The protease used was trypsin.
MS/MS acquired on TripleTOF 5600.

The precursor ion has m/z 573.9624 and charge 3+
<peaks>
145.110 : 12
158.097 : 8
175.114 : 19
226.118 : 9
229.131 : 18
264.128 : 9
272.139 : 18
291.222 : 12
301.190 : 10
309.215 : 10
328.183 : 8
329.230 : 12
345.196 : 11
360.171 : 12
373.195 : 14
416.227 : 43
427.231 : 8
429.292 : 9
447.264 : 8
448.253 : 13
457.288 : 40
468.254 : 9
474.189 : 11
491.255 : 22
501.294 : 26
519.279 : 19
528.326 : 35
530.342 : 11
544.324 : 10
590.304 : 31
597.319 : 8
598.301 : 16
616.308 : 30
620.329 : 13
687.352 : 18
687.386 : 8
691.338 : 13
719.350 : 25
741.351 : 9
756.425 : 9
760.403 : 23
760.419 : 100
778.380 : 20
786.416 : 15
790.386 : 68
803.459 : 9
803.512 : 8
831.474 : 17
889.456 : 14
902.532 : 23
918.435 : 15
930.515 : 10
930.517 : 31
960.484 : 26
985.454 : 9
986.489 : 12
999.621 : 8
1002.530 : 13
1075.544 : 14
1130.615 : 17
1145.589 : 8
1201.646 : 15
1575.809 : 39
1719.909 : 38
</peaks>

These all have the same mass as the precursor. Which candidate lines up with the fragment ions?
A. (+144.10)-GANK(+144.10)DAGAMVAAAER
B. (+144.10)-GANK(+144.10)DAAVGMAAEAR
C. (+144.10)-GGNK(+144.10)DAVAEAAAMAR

The answer is C, (+144.10)-GGNK(+144.10)DAVAEAAAMAR.

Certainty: 0.99
Fragment annotation: 145.110 (intact tag); 229.131 (y2-NH3); 345.196 (a3); 360.171 (y3-NH3); 373.195 (b3); 416.227 (b6^2); 501.294 (b8^2); 519.279 (y5); 590.304 (y6); 719.350 (y7); 760.419 (b5); 790.386 (y8); 889.456 (y9); 902.532 (a7); 930.517 (b7); 960.484 (y10); 1130.615 (b9); 1201.646 (b10); 1719.909 (p)